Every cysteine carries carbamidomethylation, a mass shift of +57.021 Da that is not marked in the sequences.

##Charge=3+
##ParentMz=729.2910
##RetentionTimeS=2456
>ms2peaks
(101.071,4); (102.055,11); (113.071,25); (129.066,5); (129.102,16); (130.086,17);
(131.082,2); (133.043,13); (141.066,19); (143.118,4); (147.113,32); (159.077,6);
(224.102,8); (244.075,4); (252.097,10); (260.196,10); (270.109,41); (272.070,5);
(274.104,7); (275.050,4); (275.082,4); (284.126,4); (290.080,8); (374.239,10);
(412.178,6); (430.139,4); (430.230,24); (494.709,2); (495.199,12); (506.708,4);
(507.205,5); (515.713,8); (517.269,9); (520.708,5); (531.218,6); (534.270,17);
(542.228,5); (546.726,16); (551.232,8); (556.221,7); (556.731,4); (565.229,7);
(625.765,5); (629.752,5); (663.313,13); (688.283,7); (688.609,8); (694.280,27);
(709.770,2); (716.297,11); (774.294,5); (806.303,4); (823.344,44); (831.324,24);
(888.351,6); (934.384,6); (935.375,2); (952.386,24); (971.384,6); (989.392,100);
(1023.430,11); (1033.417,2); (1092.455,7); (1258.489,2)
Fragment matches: no ion series assigned
Likeliest peptide: no reliable match

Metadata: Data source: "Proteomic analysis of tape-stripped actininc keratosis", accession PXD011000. Taxon: Homo sapiens. Experimental condition: material: skin stratum corneum (tape strip); clinical group: actinic keratosis lesion. Digestion was done with trypsin. Peptides were fragmented with HCD and the spectra were recorded on Q Exactive.